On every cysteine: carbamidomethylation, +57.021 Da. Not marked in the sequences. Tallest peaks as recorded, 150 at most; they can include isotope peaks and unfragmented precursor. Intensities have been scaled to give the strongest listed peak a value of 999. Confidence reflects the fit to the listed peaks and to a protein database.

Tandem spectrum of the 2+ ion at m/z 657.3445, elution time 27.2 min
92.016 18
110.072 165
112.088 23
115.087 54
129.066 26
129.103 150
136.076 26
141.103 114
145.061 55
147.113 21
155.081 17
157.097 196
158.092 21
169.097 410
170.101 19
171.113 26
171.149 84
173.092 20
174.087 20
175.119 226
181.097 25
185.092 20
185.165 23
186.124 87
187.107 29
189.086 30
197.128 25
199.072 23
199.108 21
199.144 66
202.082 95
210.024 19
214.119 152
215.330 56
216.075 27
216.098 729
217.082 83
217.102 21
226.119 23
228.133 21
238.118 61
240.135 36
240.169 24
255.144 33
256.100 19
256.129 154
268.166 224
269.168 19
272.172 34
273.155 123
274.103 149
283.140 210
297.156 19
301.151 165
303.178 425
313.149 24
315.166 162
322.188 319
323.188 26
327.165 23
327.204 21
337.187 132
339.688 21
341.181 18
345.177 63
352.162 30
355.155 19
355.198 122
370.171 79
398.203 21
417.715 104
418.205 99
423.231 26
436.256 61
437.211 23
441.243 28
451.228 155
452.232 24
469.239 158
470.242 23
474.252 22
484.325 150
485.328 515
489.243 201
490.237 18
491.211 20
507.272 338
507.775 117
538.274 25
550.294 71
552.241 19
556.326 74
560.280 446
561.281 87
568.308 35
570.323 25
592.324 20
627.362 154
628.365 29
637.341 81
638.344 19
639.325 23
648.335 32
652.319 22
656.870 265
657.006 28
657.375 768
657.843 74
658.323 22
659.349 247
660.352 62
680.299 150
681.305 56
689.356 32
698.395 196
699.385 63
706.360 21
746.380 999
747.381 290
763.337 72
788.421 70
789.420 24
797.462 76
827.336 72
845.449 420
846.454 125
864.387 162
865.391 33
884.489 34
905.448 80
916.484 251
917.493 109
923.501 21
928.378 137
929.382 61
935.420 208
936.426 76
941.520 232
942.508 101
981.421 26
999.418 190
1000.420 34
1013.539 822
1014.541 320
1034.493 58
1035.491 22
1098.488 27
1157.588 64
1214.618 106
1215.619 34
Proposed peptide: VGGSPAVSVAADGRA
Probability correct: 0.99
Runners-up: none in contention
Mods: none | Calculated monoisotopic mass: 1312.6735 Da | Intensity explained: 52% | Bonds covered: 12 of 14 | Protein: Glycosyl transferase (FRAAL1252, Q0RRA7) | Residues: 472-486
Peaks accounted for:
  746.380 y_8
  1013.539 y_11
  560.280 y_6
  303.178 y_3
  845.449 y_9
  169.097 internal-PA
  507.272 y_11^2+
  1014.541 y_11 13C
  747.381 y_8 13C
  916.484 y_10
  659.349 y_7
  268.166 internal-PAV
  283.140 b_4-H2O
  489.243 y_5
  157.097 b_2
  301.151 b_4
  469.239 b_6
  451.228 b_6-H2O
  256.129 internal-SPA
  214.119 b_3
  129.103 a_2
  846.454 y_9 13C
  273.155 a_4
  355.198 internal-SPAV
  507.775 y_11^2+ 13C
  141.103 internal-PA-CO
  917.493 y_10 13C
  1214.618 y_14
  418.205 y_4
  202.082 internal-GGS
  561.281 y_6 13C
  186.124 a_3
  550.294 b_7-H2O
  1157.588 y_13
  660.352 y_7 13C
  238.118 internal-SPA-H2O
  145.061 internal-GS
  568.308 b_7
  1215.619 y_14 13C
  648.335 precursor-H2O^2+
  187.107 internal-VS
  441.243 a_6
  423.231 y_9^2+
  171.113 internal-AV
  313.149 internal-GSPA
  452.232 b_6-H2O 13C
  112.088 imm. R-NH3
  470.242 b_6 13C
  398.203 b_5
  185.092 internal-SP
  269.168 internal-PAV 13C
  170.101 internal-PA 13C
Probably mixed in: TNVATM(ox)GADDFR (2+, m/z 657.29): y_1 175.119, b_2 216.098, b_3 315.166, y_2 322.188, y_3 437.211, y_4 552.241, y_6 680.299, y_7 827.336, y_8 928.378, y_9 999.418, y_10 1098.488

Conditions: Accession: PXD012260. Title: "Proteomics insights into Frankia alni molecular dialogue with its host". In terms of species, the sample is from Frankia alni ACN14a. Conditions of this sample: strain: ACN14a. The protease used was trypsin. Data were collected on Q Exactive.